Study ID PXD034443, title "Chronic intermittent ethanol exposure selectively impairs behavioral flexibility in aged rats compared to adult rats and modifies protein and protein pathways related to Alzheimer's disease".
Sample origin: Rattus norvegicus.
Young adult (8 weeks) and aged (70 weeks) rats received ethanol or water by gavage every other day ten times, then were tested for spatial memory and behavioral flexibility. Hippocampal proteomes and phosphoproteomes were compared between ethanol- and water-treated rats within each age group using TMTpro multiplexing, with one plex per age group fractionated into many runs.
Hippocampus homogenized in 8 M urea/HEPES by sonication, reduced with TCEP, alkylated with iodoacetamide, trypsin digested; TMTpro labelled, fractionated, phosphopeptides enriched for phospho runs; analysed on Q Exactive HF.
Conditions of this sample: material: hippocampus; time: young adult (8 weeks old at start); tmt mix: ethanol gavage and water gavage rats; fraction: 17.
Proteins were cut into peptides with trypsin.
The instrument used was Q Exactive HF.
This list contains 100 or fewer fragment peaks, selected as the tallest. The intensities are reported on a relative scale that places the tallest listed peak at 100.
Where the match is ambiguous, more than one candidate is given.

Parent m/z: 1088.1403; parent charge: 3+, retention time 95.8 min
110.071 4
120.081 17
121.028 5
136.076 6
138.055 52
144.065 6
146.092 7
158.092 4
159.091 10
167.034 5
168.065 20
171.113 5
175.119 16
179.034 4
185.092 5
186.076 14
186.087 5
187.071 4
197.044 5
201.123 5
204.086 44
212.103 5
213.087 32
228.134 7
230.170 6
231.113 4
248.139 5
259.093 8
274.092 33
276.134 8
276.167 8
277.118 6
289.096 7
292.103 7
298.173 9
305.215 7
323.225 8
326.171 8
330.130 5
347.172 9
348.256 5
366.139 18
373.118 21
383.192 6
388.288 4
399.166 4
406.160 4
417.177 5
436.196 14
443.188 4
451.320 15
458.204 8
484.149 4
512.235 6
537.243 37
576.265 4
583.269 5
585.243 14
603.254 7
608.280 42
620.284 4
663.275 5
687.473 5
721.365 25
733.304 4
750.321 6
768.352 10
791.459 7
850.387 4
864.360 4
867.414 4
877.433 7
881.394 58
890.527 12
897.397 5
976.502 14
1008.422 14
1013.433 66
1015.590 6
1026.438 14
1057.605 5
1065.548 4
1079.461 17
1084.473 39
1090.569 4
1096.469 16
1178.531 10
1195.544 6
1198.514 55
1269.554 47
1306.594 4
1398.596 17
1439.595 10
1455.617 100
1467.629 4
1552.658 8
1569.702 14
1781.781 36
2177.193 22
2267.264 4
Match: QFASWFEEAVQC[+57.0215]PDIGEANAMC[+57.0215]LATC[+57.0215]TR (0.90)
Elemental formula: C138H208N38O46S4 | Matched intensity: 26% | Cleavages seen: 12 of 27 | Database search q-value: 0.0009 | Measured neutral mass: 3261.399 Da | Order taken from the database: Q1-F2, S4-W5, F6-A9, Q11-M21
Peak assignments: 120.081 (immonium F) | 158.092 (y1-NH3+) | 159.091 (immonium W) | 175.119 (y1+) | 248.139 (a2+) | 276.134 (b2+) | 276.167 (y2+) | 326.171 (int. PDI) | 330.130 (int. EEA) | 347.172 (b3+) | 373.118 (int. C[+57.0215]PD) | 383.192 (int. PDIG) | 406.160 (int. FEE) | 417.177 (b4-NH3+) | 436.196 (y3+) | 512.235 (int. PDIGE) | 537.243 (y4+) | 583.269 (int. PDIGEA) | 603.254 (b5-NH3+) | 608.280 (y5+) | 620.284 (b5+) | 721.365 (y6+) | 750.321 (b6-NH3+) | 864.360 (y7-NH3+) | 881.394 (y7+) | 1096.469 (b9+) | 1195.544 (b10+)